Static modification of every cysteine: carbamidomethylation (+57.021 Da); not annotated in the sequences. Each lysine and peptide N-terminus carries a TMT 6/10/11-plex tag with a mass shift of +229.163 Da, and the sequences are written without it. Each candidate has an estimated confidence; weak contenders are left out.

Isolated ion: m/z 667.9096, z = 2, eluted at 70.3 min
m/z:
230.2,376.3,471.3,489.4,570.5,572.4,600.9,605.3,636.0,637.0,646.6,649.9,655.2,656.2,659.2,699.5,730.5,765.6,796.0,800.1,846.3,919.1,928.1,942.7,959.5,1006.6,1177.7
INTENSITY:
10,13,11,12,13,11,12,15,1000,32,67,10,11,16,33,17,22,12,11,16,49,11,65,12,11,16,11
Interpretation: VAAVEM[Oxidation]LK [0.99]
Formula: C54[13C]8H109N11[15N]2O16S | Intensity explained: 68% | Cleavages seen: 1 of 7 | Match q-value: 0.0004 | From protein: Unconventional myosin-Id (MYO1D, O94832) | Residues: 804-811 | Protein's organism: Homo sapiens | Precursor neutral mass: 1333.805 Da | Residues the ladder does not order: V1-E5, M6-K8
Explained peaks: y3 636.0, y3 13C 637.0

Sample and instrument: The biological source of the sample is Homo sapiens. Sample details: fraction: 17. The digest was prepared with trypsin. Run on Orbitrap Fusion Lumos, fragmented with CID. Expect fragment mass errors of up to 0.5 m/z.